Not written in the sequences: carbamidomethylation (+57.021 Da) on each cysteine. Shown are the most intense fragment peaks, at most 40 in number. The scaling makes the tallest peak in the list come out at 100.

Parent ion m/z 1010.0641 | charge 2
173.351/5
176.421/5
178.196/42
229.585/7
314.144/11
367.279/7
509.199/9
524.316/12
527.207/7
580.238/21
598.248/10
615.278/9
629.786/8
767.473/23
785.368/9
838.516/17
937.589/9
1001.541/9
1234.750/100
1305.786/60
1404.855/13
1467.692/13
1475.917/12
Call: QGQETAVAPSLVAPALNKPK
Match confidence: 0.90
PTMs: none; Chemical formula: C89H151N25O28; Precursor error: -1.2 ppm; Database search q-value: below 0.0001; Organism: Homo sapiens; Order taken from the database: Q1-Q3, E4-T5, P9-L11, P14-K20
Peak annotations: y12+ (1234.750), y13+ (1305.786), y7+ (767.473), y8+ (838.516), y14+ (1404.855), internal PALNK (524.316), y15+ (1475.917), b3+ (314.144), b6-NH3+ (598.248), y9+ (937.589), b6+ (615.278), b8+ (785.368), p-NH3++ (1001.541), b5-NH3+ (527.207)

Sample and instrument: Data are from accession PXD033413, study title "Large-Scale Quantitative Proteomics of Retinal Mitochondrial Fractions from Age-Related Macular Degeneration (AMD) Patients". Sample source (organism): Homo sapiens. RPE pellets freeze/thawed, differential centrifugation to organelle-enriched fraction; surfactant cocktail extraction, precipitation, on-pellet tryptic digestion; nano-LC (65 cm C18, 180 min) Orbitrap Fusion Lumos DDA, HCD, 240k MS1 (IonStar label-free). The sample: material: retinal pigment epithelium, organelle-enriched fraction; clinical group: early AMD (Minnesota Grading System stage 2). The protease here was trypsin. The peptides were measured on Orbitrap Fusion Lumos.